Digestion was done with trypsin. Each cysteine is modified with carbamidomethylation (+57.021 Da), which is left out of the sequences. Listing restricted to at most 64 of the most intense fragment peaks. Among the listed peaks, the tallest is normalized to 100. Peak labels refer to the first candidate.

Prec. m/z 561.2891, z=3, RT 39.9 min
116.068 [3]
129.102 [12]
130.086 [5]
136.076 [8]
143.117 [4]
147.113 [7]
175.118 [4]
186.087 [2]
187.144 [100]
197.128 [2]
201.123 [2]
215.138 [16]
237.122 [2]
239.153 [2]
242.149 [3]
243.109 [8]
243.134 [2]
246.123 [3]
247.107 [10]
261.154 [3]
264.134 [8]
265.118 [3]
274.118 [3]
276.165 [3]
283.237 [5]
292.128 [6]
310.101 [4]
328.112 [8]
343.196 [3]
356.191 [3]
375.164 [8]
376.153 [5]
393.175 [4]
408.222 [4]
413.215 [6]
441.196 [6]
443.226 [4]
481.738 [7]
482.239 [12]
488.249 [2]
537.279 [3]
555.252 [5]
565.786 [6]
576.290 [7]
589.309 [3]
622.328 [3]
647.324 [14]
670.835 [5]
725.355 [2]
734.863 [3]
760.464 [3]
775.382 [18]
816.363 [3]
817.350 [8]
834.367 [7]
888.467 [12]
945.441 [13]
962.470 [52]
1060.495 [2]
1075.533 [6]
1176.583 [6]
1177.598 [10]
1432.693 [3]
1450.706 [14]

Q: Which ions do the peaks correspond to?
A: 147.113 is y1 +K, 261.154 is y2 +N, 408.222 is y3 +F, 962.470 is y8, 481.738 is y8^2+, 1075.533 is y9 +I, 1176.583 is y10 +T, 215.138 is b2 +TI, 343.196 is b3 +Q, 129.102 is y1-H2O, 130.086 is y1-NH3, 945.441 is y8-NH3, 1450.706 is y12-NH3, 725.355 is y12-H2O^2+, 197.128 is b2-H2O, 488.249 is b4-H2O, 589.309 is b5-H2O, 187.144 is a2, 237.122 is internal YT-CO, 242.149 is internal IQ, 247.107 is internal YT-H2O, 264.134 is internal QY-CO, 265.118 is internal YT, 292.128 is internal QY, 375.164 is internal QYT-H2O, 393.175 is internal QYT, 555.252 is internal PGRED, 136.076 is imm Y

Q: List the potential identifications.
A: TIQYTIPGREDFNK
Estimated probability: 99%

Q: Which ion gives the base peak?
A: m/z 187.144 corresponds to a2, i.e. the first 2 residues (TI), charge 1+, minus CO.

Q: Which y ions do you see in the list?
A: y1, y2, y3, y8, y9 and y10.